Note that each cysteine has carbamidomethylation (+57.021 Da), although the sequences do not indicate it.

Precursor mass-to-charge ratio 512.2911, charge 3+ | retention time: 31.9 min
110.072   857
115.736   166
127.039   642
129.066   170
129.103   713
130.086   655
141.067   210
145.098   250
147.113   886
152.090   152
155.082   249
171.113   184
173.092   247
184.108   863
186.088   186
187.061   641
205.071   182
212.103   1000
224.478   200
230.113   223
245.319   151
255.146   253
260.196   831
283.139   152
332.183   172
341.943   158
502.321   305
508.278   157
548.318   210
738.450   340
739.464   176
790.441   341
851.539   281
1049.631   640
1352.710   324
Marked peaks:
b3-H2O: 212.103
y1: 147.113
Imm-H: 110.072
y2: 260.196
y1-H2O: 129.103
y1-NH3: 130.086
y9: 1049.631
y6: 738.450
y4: 502.321
y7: 851.539
internal TA-CO: 145.098
internal TA-H2O: 155.082
internal TA: 173.092
b3: 230.113
internal PTLHV: 548.318
internal AN: 186.088
b2: 129.066
b4-H2O: 283.139
Peptide matches:
1. AGTAANPTLHVLEIK, 0.99
Mods: none
Calculated mass: 1533.8515 Da
Protein: SKI2 protein (SMACR_06856, A0A8S8ZM36)
Protein's organism: Sordaria macrospora
Residues whose order the peaks leave open: A1-G2, A4-N6, P7-T8, H10-V11, L12-E13

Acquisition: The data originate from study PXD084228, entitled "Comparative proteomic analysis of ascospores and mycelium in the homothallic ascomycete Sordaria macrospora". Taxon: Sordaria macrospora. Recorded for this sample: genotype: wild type; medium: SWG medium. The proteins were cleaved with trypsin. The mass spectrometer used was Q Exactive HF, with HCD as the fragmentation method.